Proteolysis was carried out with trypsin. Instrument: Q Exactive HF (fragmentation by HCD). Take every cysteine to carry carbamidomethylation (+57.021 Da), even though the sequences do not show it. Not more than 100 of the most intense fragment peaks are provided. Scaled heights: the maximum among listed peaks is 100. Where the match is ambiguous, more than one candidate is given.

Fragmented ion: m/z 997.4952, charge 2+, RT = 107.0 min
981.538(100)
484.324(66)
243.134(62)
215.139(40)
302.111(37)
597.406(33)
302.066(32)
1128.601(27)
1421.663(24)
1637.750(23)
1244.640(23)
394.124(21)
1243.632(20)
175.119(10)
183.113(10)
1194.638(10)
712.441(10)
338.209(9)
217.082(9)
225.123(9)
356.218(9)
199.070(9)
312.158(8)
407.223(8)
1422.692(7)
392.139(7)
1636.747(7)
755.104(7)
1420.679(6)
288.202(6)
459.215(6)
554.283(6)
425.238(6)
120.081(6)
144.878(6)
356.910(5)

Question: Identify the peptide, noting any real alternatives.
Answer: ELLSEYDYPGDDIPVIR
Probability: 99%

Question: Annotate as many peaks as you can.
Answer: [(175.119, "y1"), (199.070, "int SE-H2O"), (215.139, "a2"), (217.082, "int SE"), (225.123, "b2-H2O"), (243.134, "b2"), (288.202, "y2"), (338.209, "b3-H2O"), (356.218, "b3"), (425.238, "b4-H2O"), (484.324, "y4"), (554.283, "b5-H2O"), (597.406, "y5"), (712.441, "y6"), (981.538, "y9"), (1422.692, "y12")]

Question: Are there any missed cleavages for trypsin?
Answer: It has none.

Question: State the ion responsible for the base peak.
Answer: m/z 981.538 is y9: the last 9 residues (PGDDIPVIR), charge 1+.